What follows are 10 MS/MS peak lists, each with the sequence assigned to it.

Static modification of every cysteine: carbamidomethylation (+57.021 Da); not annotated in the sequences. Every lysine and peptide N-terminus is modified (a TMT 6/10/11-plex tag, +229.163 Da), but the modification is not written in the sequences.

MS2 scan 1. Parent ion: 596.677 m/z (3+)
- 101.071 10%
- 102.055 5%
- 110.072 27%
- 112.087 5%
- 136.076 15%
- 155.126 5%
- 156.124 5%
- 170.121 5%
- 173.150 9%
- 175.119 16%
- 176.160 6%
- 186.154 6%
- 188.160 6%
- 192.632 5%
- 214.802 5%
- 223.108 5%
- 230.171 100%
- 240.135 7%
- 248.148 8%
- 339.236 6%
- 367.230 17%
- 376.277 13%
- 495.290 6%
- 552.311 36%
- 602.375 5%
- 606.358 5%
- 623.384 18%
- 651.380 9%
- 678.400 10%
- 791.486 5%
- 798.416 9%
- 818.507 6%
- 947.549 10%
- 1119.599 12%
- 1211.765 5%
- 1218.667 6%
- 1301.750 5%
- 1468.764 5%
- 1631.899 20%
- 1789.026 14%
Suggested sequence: FTRPEHLGSSAK
Estimated confidence: probable
PTMs: only the fixed ones
Neutral mass: 1787.009 Da
Peak annotations:
| m/z | ion |
|---|---|
| 102.055 | E immonium |
| 110.072 | H immonium |
| 112.087 | R-17 immonium |
| 230.171 | whole tag |
| 376.277 | y1 |
| 678.400 | y5 |
| 791.486 | y6 |

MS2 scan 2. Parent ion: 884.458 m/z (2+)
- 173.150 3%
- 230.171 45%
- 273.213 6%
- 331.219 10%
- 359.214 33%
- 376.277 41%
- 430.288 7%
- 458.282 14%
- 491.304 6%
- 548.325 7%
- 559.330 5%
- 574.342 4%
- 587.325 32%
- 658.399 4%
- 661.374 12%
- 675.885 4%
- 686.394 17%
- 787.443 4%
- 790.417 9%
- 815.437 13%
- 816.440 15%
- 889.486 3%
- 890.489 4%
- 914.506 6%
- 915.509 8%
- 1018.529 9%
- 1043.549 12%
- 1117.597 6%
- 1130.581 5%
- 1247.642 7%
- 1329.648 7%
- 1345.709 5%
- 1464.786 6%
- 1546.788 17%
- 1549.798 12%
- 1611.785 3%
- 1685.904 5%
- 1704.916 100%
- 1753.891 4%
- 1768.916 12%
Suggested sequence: EVEVEVESM(+15.99)DK
Estimated confidence: confident
PTMs: oxidation on M9
Neutral mass: 1766.901 Da
Peak annotations:
| m/z | ion |
|---|---|
| 230.171 | whole tag |
| 331.219 | a1 |
| 359.214 | b1 |
| 376.277 | y1 |
| 430.288 | a2 |
| 458.282 | b2 |
| 491.304 | y2 |
| 559.330 | a3 |
| 574.342 | y3-64 |
| 587.325 | b3 |
| 658.399 | a4 |
| 661.374 | y4-64 |
| 686.394 | b4 |
| 787.443 | a5 |
| 790.417 | y5-64 |
| 815.437 | b5 |
| 889.486 | y6-64 |
| 914.506 | b6 |
| 1018.529 | y7-64 |
| 1043.549 | b7 |
| 1117.597 | y8-64 |
| 1130.581 | b8 |
| 1345.709 | y10-64 |

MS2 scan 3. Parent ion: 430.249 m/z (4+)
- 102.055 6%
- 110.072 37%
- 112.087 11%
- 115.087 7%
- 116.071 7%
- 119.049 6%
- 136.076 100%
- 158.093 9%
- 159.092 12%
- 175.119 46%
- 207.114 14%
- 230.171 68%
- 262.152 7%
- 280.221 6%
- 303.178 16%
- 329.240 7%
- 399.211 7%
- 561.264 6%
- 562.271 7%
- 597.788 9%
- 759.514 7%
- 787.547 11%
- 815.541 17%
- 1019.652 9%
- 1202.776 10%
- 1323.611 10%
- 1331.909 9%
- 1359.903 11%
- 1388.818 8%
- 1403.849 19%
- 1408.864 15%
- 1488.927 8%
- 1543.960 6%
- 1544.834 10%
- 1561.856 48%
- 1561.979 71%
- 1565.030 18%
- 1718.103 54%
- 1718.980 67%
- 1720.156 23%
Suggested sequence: VEKWREEQR
Estimated confidence: confident
PTMs: only the fixed ones
Neutral mass: 1716.967 Da
Peak annotations:
| m/z | ion |
|---|---|
| 102.055 | E immonium |
| 112.087 | R-17 immonium |
| 158.093 | y1-17 |
| 159.092 | W immonium |
| 175.119 | y1 |
| 230.171 | whole tag |
| 303.178 | y2 |
| 329.240 | b1 |
| 561.264 | y4 |
| 787.547 | a3 |
| 815.541 | b3 |

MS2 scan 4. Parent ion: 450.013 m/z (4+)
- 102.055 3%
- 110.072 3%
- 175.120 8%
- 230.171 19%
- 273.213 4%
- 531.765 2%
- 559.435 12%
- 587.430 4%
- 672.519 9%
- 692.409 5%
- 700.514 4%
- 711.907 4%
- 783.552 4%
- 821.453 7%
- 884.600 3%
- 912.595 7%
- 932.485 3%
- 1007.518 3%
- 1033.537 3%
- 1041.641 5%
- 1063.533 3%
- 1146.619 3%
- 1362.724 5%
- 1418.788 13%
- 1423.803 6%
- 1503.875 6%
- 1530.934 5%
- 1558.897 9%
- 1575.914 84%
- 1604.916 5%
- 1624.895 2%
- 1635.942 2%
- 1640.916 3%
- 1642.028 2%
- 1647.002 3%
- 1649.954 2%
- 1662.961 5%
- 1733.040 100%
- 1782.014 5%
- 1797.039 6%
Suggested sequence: KLM(+15.99)EECKR
Estimated confidence: probable
PTMs: oxidation on M3
Neutral mass: 1796.023 Da
Peak annotations:
| m/z | ion |
|---|---|
| 102.055 | E immonium |
| 175.120 | y1 |
| 230.171 | whole tag |
| 559.435 | a1 |
| 587.430 | b1 |
| 672.519 | a2 |
| 692.409 | y3 |
| 700.514 | b2 |
| 783.552 | b3-64 |
| 821.453 | y4 |
| 912.595 | b4-64 |
| 932.485 | y5-18 |
| 1033.537 | y6-64 |
| 1041.641 | b5-64 |
| 1146.619 | y7-64 |
| 1604.916 | b7-18 |
| 1797.039 | prec |

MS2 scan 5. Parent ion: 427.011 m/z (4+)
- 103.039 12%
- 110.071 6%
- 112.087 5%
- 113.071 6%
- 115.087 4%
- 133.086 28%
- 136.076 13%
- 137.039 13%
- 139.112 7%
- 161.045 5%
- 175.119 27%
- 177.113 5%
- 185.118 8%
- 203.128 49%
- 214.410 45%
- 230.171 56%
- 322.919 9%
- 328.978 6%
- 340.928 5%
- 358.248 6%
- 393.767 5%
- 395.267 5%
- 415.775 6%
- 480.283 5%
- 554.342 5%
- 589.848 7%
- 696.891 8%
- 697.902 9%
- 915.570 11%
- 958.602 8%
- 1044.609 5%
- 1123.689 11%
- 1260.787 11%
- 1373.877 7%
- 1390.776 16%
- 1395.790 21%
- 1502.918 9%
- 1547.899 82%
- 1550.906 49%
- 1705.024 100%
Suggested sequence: QKAEEKER
Estimated confidence: probable
PTMs: only the fixed ones
Neutral mass: 1704.015 Da
Peak annotations:
| m/z | ion |
|---|---|
| 112.087 | R-17 immonium |
| 175.119 | y1 |
| 230.171 | whole tag |
| 358.248 | b2^2 |
| 393.767 | b3^2 |
| 915.570 | b4 |
| 1044.609 | b5 |
| 1705.024 | prec |

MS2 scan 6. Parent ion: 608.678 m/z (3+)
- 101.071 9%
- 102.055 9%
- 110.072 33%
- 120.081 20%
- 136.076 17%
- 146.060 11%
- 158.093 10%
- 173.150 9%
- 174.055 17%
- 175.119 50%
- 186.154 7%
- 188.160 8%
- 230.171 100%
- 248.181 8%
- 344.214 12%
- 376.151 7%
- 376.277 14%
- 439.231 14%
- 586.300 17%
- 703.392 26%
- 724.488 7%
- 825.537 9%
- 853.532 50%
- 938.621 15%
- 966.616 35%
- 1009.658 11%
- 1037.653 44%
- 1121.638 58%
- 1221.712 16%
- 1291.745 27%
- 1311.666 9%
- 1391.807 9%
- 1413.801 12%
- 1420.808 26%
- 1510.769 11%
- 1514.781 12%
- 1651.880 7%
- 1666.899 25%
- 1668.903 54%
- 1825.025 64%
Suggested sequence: NFSKADVAQMVR
Estimated confidence: probable
PTMs: only the fixed ones
Neutral mass: 1823.012 Da
Peak annotations:
| m/z | ion |
|---|---|
| 101.071 | Q immonium |
| 120.081 | F immonium |
| 158.093 | y1-17 |
| 175.119 | y1 |
| 230.171 | whole tag |
| 344.214 | b1 |
| 703.392 | y6 |
| 1121.638 | b6 |
| 1291.745 | b8 |

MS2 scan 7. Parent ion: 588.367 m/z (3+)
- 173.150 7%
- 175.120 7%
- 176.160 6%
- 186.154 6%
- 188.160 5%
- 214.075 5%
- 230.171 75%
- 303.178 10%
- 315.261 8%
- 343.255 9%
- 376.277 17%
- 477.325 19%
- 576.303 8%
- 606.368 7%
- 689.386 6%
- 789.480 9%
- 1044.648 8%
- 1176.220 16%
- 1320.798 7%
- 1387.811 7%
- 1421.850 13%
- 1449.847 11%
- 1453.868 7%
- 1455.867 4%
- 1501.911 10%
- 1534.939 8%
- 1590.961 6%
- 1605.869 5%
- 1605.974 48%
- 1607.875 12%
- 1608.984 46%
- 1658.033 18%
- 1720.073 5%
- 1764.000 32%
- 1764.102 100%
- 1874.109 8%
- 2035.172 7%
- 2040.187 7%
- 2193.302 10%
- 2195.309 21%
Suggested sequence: LTGGKEITEK
Estimated confidence: probable
PTMs: only the fixed ones
Neutral mass: 1762.079 Da
Peak annotations:
| m/z | ion |
|---|---|
| 230.171 | whole tag |
| 315.261 | a1 |
| 343.255 | b1 |
| 376.277 | y1 |
| 606.368 | y3 |
| 1044.648 | b6 |

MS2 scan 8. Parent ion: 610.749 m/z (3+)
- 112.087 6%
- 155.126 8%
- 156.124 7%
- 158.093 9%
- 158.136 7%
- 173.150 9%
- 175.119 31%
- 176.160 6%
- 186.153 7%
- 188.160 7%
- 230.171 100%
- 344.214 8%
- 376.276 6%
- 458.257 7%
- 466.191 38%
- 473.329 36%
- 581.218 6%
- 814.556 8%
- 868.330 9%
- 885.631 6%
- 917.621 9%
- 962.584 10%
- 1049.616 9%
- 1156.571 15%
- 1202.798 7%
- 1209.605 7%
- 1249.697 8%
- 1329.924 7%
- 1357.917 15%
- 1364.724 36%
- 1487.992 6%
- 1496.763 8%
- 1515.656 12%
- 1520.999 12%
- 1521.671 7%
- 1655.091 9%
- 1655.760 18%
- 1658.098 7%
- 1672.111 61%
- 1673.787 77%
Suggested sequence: LKNVSKPK
Estimated confidence: probable
PTMs: only the fixed ones
Neutral mass: 1829.225 Da
Peak annotations:
| m/z | ion |
|---|---|
| 230.171 | whole tag |
| 376.276 | y1 |
| 473.329 | y2 |
| 814.556 | b3 |
| 917.621 | y4 |
| 1329.924 | a6 |
| 1357.917 | b6 |
| 1487.992 | y7 |

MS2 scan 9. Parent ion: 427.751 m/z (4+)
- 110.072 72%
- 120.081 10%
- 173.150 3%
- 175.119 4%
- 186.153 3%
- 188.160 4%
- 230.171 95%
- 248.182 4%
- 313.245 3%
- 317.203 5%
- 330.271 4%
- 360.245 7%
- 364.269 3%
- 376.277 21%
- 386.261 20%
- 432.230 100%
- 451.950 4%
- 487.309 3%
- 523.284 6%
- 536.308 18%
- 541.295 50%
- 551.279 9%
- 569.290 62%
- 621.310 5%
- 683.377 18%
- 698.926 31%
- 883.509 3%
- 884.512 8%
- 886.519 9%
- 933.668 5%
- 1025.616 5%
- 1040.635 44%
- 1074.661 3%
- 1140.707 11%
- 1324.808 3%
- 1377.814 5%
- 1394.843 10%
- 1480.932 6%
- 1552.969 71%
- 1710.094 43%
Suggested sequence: SDHVKFCK
Estimated confidence: confident
PTMs: only the fixed ones
Neutral mass: 1706.975 Da
Peak annotations:
| m/z | ion |
|---|---|
| 110.072 | H immonium |
| 120.081 | F immonium |
| 230.171 | whole tag |
| 317.203 | b1 |
| 376.277 | y1 |
| 432.230 | b2 |
| 536.308 | y2 |
| 541.295 | a3 |
| 551.279 | b3-18 |
| 569.290 | b3 |
| 683.377 | y3 |
| 1025.616 | b5 |
| 1040.635 | y4 |

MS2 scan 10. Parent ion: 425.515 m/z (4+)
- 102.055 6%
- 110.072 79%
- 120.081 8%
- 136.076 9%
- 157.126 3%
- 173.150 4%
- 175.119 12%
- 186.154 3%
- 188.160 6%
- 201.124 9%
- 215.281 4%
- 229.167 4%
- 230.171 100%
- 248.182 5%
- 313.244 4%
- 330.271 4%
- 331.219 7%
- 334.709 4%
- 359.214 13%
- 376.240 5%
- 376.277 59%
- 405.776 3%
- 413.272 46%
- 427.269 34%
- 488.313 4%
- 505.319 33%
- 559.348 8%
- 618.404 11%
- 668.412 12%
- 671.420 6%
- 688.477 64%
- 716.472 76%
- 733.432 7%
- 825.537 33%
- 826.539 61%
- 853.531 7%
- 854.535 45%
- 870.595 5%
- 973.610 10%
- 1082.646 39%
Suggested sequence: EKHLDLEK
Estimated confidence: confident
PTMs: only the fixed ones
Neutral mass: 1698.031 Da
Peak annotations:
| m/z | ion |
|---|---|
| 102.055 | E immonium |
| 110.072 | H immonium |
| 230.171 | whole tag |
| 331.219 | a1 |
| 359.214 | b1 |
| 376.277 | y1 |
| 427.269 | b3^2 |
| 505.319 | y2 |
| 618.404 | y3 |
| 688.477 | a2 |
| 716.472 | b2 |
| 733.432 | y4 |
| 825.537 | a3 |
| 853.531 | b3 |

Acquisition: The material is from Homo sapiens. Proteolysis: trypsin. Measured on Q Exactive HF-X. Fragment m/z values are singly charged equivalents where a charge could be assigned, and as recorded otherwise.